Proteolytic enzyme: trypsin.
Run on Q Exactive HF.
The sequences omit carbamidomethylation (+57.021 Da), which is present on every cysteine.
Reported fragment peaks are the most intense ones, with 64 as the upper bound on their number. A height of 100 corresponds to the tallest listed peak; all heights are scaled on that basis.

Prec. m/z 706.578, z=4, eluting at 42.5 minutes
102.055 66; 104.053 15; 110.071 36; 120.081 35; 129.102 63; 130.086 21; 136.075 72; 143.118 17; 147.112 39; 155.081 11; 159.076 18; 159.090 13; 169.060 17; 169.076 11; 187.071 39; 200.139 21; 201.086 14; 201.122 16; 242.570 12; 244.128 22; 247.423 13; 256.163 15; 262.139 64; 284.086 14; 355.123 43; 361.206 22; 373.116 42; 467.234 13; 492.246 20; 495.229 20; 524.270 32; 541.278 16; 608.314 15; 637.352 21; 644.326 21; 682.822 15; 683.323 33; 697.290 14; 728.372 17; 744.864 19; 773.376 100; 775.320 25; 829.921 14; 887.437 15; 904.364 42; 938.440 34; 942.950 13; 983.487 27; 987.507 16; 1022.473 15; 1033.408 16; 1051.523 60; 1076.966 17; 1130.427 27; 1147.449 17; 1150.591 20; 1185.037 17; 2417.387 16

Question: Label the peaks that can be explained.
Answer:
147.112,y1
262.139,y2
361.206,y3
524.270,y4
637.352,y5
938.440,y8
1051.523,y9
1150.591,y10
644.326,y11++
744.864,y13++
773.376,y14++
829.921,y15++
187.071,b2
129.102,y1-H2O
130.086,y1-NH3
244.128,y2-H2O
942.950,y17-NH3++
169.060,b2-H2O
355.123,b4-H2O
775.320,b7-H2O
904.364,b8-H2O
1033.408,b9-H2O
1147.449,b10-H2O
102.055,a1
159.076,a2
110.071,Imm-H
136.075,Imm-Y

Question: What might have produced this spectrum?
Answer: EGGEYKEEENLGNSHVIEGDIYVDK - 99%

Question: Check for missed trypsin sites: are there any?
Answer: Uncut after K6; total 1.

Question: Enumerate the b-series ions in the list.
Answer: b2.

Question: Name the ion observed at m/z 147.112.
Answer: The identity of the m/z 147.112 peak is y1: the last residue (K), charge 1+.